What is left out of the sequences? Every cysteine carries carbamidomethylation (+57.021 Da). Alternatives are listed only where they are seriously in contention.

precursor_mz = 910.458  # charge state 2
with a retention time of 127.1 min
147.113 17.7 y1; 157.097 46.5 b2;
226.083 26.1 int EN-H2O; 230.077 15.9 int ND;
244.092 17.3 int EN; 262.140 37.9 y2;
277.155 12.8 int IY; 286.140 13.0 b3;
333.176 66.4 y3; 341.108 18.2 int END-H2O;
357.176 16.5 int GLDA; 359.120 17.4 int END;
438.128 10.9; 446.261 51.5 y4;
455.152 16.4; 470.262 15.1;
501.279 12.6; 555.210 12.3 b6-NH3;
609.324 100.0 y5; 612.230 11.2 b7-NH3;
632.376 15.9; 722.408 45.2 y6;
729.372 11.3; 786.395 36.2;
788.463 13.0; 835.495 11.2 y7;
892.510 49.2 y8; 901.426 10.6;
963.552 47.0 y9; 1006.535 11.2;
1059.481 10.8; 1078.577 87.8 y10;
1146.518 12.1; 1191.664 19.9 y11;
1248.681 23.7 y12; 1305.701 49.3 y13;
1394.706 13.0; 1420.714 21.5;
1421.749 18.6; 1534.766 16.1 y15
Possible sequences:
1. GVENDGGLDAGLIYLADK 99%
Modified residues: none
Monoisotopic mass: 1818.9000 Da
Intensity explained: 78%
Protein: Uncharacterized protein (Bd2212, Q6ML11)
Taxon: Bdellovibrio bacteriovorus

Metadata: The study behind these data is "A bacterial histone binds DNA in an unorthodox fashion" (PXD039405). Sample conditions: organism: Bdellovibrio bacteriovorus; material: cells; extract: whole cell extract; method: Q Exactive, HCD, 120 min gradient. The protein sample was treated with trypsin for digestion. Fragmentation = HCD.